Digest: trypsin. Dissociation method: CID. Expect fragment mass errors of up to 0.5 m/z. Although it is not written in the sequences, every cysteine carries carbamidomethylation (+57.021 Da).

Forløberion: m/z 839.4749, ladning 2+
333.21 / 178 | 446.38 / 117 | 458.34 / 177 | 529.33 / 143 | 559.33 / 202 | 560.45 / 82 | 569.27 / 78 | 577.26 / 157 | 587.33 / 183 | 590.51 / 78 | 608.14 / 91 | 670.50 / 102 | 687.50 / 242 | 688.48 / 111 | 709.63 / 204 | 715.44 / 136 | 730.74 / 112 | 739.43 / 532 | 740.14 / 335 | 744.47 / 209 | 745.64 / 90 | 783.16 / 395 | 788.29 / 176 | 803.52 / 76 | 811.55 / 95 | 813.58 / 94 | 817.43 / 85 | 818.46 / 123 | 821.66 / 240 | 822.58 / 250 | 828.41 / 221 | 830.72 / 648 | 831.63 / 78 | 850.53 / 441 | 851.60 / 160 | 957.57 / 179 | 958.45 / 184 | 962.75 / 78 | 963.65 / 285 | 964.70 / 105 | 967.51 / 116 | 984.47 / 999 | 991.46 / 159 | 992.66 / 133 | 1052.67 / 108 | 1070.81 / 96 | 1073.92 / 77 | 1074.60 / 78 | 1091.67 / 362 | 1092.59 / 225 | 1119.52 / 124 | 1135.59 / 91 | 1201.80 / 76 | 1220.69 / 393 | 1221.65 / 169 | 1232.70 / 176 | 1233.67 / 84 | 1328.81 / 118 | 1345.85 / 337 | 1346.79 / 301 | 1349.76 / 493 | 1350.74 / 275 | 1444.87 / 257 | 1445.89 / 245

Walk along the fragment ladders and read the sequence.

The precursor at m/z 839.4749, charge 2+, has a neutral mass of 1676.935 Da.

y series read C-terminus first; origin at water plus a proton (19.018):
y 333.21: +314.19 = tentatively K/Q + W, order unknown
y 446.38: +113.17 = L/I
y 687.50: +241.12 = tentatively K/Q + L/I, order unknown
y 850.53: +163.03 = Y
y 963.65: +113.12 = L/I
y 1091.67: +128.02 = K/Q
y 1220.69: +129.02 = E
y 1349.76: +129.07 = E
End of the y ladder to MH+: 328.18 = residues left unassigned

b ladder (N-terminus first), start = proton (1.007):
b 458.34: +457.33 = residues left unassigned
b 587.33: +128.99 = E
b 715.44: +128.11 = K/Q
b 828.41: +112.97 = L/I
b 991.46: +163.05 = Y
b 1119.52: +128.06 = K/Q
b 1232.70: +113.18 = L/I
b 1345.85: +113.15 = L/I
b 1444.87: +99.02 = V
Going from the last b ion to the whole peptide (MH+ minus water): 215.06 = tentatively K/Q + S, or N + T, order unknown

Together the steps give (328.18 Da)EE(K/Q)LY(K/Q)LLV(215.06 Da), with each open stretch written as its mass. L stands for leucine or isoleucine, which have the same mass.

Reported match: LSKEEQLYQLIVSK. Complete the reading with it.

328.18: LSK, 328.211 by calculation
215.06: SK, 215.127 by calculation
Calculated mass 1676.935 Da; observed 1676.935 Da.

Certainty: 99%
Matched peaks: parent-H2O^2+ (830.72), y(12)^2+ (739.43), y(11) (1349.76), y(7) (850.53), y(13)^2+ (783.16), y(10) (1220.69), y(9) (1091.67), b(11) (1345.85), b(11) isotope (1346.79), y(8) (963.65), y(11) isotope (1350.74), b(12) (1444.87), b(12) isotope (1445.89), y(6) (687.50), y(9) isotope (1092.59), b(7) (828.41), y(5) or a(5) (559.33), b(5) (587.33), y(3) (333.21), b(4) (458.34), b(10) (1232.70), y(10) isotope (1221.65), y(7) isotope (851.60), b(8) (991.46), b(6) (715.44), b(9) (1119.52), b(11)-NH3 (1328.81), y(4) (446.38), y(6) isotope (688.48), y(8) isotope (964.70), y(6)-NH3 (670.50), b(10) isotope (1233.67), y(9)-NH3 (1074.60), b(5)-H2O (569.27)